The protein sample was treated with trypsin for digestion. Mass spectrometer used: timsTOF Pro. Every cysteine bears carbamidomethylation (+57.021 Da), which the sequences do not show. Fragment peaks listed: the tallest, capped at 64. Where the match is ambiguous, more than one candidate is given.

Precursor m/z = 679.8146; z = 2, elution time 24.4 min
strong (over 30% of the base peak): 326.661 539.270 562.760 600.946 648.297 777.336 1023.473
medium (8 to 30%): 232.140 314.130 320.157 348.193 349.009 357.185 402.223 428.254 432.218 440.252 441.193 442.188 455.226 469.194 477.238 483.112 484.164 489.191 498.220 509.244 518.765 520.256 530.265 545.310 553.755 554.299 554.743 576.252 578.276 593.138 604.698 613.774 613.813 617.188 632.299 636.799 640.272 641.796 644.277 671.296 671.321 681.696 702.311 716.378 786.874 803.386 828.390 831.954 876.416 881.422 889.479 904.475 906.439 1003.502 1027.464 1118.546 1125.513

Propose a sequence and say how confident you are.
YATFVEESAEGR
Estimated confidence: secure, 99%

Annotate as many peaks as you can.
232.140  y2
348.193  internal TFV
432.218  y4
553.755  y10-H2O++
562.760  y10++
648.297  y6
671.296  prec-NH3++
777.336  y7
876.416  y8
1023.473  y9